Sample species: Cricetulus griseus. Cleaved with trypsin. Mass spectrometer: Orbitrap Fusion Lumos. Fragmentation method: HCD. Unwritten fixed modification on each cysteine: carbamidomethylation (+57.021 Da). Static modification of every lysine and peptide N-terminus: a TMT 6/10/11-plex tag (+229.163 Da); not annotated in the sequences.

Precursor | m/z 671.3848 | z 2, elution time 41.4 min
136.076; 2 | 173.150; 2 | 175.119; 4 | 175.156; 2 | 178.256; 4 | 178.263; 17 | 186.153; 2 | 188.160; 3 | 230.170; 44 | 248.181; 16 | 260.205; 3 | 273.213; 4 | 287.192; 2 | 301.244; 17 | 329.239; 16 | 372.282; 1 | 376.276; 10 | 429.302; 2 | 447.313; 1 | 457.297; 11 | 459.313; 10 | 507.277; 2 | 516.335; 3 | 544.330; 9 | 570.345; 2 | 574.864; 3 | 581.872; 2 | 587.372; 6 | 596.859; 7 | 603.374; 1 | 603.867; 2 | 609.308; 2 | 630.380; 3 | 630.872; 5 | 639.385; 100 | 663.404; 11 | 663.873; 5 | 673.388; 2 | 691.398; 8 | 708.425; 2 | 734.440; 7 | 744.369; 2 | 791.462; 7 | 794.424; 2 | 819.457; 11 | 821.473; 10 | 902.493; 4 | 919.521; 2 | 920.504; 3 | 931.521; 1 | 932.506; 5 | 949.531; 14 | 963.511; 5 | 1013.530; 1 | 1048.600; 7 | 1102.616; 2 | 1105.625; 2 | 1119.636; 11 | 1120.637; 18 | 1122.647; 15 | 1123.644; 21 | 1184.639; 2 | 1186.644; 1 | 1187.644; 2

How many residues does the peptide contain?
7 amino acid residues.

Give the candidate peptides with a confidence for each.
VQSFQM[+15.9949]K (prob. 99%)

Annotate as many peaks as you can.
  230.170 whole tag
  301.244 a1
  329.239 b1
  376.276 y1
  429.302 a2
  457.297 b2
  459.313 y2-CH4SO
  516.335 a3
  544.330 b3
  587.372 y3-CH4SO
  639.385 parent-CH4SO²⁺
  663.404 a4
  673.388 b4-H2O
  691.398 b4
  734.440 y4-CH4SO
  791.462 a5
  819.457 b5
  821.473 y5-CH4SO
  902.493 b6-CH4SO
  949.531 y6-CH4SO
  1013.530 y6

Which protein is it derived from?
Vacuolar protein sorting-associated protein 35 (Vps35, A0A3L7HZ98), residues 25 to 31; it is shared, with other genes numbering 1.

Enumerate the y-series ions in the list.
y1 and y6.